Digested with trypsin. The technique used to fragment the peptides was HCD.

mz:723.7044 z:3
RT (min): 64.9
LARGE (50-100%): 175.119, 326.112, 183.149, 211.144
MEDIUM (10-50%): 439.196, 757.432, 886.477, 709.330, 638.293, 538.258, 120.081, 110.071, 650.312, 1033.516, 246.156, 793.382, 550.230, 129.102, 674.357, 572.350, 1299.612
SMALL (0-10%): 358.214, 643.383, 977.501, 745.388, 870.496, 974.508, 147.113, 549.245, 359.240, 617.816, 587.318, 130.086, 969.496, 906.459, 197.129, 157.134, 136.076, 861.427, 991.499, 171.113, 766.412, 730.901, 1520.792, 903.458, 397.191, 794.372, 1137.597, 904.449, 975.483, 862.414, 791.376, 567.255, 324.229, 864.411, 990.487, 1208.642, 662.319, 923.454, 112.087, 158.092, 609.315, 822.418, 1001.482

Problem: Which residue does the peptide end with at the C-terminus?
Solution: Arginine, symbol R.

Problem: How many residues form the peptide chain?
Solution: The peptide is 20 residues long.

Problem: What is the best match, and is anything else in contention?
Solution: IPIFSAAGLPHNEIAAQIC[Trioxidation]R
Match probability: 90%

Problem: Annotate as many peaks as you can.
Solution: 175.119 is y1 | 326.112 is y2 | 439.196 is y3 | 567.255 is y4 | 638.293 is y5 | 709.330 is y6 | 822.418 is y7 | 1299.612 is y11 | 650.312 is y11++ | 923.454 is y17++ | 211.144 is b2 | 324.229 is b3 | 757.432 is b8 | 870.496 is b9 | 674.357 is b13++ | 730.901 is b14++ | 766.412 is b15++ | 158.092 is y1-NH3 | 549.245 is y4-H2O | 550.230 is y4-NH3 | 183.149 is a2 | 171.113 is GL internal | 358.214 is PIF internal | 587.318 is PIFSAA internal | 110.071 is Imm-H | 112.087 is Imm-R-NH3 | 120.081 is Imm-F